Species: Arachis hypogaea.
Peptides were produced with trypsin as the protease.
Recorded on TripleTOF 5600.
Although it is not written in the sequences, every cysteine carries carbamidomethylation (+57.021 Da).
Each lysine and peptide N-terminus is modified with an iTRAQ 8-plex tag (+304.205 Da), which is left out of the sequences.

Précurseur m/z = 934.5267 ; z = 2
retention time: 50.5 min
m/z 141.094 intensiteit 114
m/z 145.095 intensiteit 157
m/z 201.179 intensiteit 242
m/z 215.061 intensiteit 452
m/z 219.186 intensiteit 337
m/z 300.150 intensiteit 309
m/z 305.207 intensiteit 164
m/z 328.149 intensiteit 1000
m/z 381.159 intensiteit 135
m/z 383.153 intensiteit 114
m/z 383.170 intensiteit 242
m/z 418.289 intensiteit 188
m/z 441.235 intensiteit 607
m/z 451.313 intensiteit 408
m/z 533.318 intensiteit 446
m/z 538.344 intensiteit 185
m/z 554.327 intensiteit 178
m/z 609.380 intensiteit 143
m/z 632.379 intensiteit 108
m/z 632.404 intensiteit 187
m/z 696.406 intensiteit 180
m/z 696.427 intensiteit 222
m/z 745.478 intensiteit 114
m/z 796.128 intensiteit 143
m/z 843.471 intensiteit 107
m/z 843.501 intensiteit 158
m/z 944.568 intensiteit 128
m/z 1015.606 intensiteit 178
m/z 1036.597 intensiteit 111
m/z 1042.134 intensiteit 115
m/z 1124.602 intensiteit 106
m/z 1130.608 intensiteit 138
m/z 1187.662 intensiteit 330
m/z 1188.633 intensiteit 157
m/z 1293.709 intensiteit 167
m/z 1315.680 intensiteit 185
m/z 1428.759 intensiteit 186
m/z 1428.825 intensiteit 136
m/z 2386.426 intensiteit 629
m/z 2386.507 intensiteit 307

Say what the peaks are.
{"y1": 451.313, "y6": 1036.597, "b1": 418.289, "b2": 533.318, "b3": 632.404, "b4": 745.478}

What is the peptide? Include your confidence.
- LDVLSDLDEIK, confident, 99%

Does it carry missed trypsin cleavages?
No missed cleavages.